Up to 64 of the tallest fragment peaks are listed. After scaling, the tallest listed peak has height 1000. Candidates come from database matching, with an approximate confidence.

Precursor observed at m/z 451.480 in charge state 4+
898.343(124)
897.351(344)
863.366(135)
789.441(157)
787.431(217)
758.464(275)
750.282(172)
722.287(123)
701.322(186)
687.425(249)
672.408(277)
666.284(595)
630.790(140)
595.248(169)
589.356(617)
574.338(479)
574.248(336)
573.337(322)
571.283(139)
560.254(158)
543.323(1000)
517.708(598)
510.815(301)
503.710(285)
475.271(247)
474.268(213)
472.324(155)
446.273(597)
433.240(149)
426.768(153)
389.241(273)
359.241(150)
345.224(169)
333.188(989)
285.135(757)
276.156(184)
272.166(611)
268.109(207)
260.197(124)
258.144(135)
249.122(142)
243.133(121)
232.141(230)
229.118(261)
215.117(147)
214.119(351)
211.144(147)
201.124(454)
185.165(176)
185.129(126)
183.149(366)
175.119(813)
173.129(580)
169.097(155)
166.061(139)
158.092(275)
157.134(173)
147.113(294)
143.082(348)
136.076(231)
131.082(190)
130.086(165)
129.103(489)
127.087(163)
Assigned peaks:
- y1-NH3, 158.092
- y1, 175.119
- y2-NH3, 215.117
- y2, 232.141
- y5++, 272.166
- b2, 285.135
- y3, 333.188
- y4, 446.273
- b8++, 517.708
- y5, 543.323
- b9++, 574.248
- b10++, 630.790
- b7, 897.351
Best hit: FHSMC(+57.02)PHHLLPLTGR
P(correct): 0.99
Modifications: carbamidomethylation on C5
Theoretical neutral mass: 1801.8868 Da
Matched intensity: 36%
Backbone bonds with an ion: 9 of 14
From protein: GTP cyclohydrolase I (MXAN_2955, Q1D858)
Residues whose order the peaks leave open: F1-H2, S3-H7
Likely also present: GVHDADAVSILEK, charge 3, m/z 451.91; its peaks: y1 147.113, y2 276.156, y3 389.241, y5 589.356, b6 595.248, b7 666.284

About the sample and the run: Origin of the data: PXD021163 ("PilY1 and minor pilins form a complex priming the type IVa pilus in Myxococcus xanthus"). Species sampled: Myxococcus xanthus DK 1622. Experimental condition: strain: DK1622 derivative. Proteins were proteolysed with trypsin. Instrument of acquisition: Q Exactive.